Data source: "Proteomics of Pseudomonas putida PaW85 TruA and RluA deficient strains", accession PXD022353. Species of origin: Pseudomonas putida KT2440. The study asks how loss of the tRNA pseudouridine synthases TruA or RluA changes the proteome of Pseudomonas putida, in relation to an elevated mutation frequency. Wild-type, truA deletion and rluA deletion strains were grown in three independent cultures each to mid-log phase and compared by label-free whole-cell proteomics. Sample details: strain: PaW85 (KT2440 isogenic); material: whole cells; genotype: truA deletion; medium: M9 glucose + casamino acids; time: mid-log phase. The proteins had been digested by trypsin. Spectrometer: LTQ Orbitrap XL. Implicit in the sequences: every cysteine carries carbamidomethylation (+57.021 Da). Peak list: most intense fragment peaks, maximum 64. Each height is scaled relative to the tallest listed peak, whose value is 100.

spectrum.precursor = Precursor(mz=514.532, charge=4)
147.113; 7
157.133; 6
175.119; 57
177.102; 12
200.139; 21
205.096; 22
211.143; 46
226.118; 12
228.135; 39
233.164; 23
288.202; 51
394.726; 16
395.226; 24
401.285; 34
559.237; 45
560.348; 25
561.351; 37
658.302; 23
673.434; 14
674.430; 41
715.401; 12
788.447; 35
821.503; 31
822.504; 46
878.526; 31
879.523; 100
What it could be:
1) DKAEDVVNKVLEAENLLR (prob. 90%)
Modified residues: none; Calculated mass: 2054.1008 Da; Explained intensity: 29%; Protein: Signal transduction protein (PP_5311, Q88C72); Protein's organism: Pseudomonas putida
Peak assignments:
m/z 175.119: y1
m/z 288.202: y2
m/z 401.285: y3
m/z 715.401: y6
m/z 559.237: b5
m/z 658.302: b6
m/z 226.118: b2-18